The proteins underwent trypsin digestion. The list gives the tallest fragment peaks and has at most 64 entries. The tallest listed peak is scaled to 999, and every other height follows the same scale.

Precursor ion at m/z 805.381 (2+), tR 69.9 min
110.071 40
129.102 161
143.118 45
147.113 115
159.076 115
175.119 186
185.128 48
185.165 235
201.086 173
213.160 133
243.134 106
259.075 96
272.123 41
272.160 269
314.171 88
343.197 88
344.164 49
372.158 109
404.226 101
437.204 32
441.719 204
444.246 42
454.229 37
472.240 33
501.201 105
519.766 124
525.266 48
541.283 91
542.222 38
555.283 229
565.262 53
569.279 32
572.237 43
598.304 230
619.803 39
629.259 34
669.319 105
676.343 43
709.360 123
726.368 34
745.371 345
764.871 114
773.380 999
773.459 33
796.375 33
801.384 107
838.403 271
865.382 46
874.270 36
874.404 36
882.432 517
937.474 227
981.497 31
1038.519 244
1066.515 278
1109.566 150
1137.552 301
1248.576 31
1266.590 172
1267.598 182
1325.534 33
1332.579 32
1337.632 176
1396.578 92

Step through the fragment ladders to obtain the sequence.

The precursor sits at m/z 805.381 with charge 2+, so the neutral mass is 1608.747 Da.

y ions, from the C-terminus, starting at water plus a proton (19.018):
y1 175.119: +156.101 = R
y3 404.226: +229.107 = perhaps Q + T (order unknown)
y4 541.283: +137.057 = H
y5 598.304: +57.021 = G
y6 745.371: +147.067 = F
y7 882.432: +137.061 = H
y8 981.497: +99.065 = V
y9 1038.519: +57.022 = G
y10 1109.566: +71.047 = A
From the last y ion to the whole peptide (MH+): 500.19 = a gap that this step does not resolve

b series, read from the N-terminus, beginning at a proton (1.007):
b2 259.075: +258.068 = maybe E + E
b3 372.158: +113.083 = L/I
b4 501.201: +129.043 = E
b5 572.237: +71.036 = A
b6 629.259: +57.022 = G
b8 865.382: +236.123 = perhaps H + V (order unknown)

These steps get as far as {258.068}LEAGVHFGH{229.107}R, leaving the gaps open. Leu and Ile weigh the same, so both are written L.

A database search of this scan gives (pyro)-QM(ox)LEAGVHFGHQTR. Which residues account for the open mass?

(pyro)-QM(ox) weighs 258.067, for the gap of 258.068.
QT weighs 229.106, for the gap of 229.107.
Total: 1608.747 Da calculated, 1608.747 Da from the precursor.

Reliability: 99%
Peak identities: 175.119 y1 +R, 404.226 y3 +QT, 541.283 y4 +H, 598.304 y5 +G, 745.371 y6 +F, 882.432 y7 +H, 441.719 y7²⁺, 981.497 y8 +V, 1038.519 y9 +G, 519.766 y9²⁺, 1109.566 y10 +A, 555.283 y10²⁺, 619.803 y11²⁺ +E, 676.343 y12²⁺ +L, 259.075 b2 +(pyro)-QM(ox), 372.158 b3 +L, 501.201 b4 +E, 572.237 b5 +A, 629.259 b6 +G, 865.382 b8 +VH, 437.204 b4-CH4SO, 565.262 b6-CH4SO, 801.384 b8-CH4SO, 344.164 a3, 773.380 precursor-CH4SO²⁺, 796.375 precursor-H2O²⁺, 314.171 LEA internal, 110.071 imm H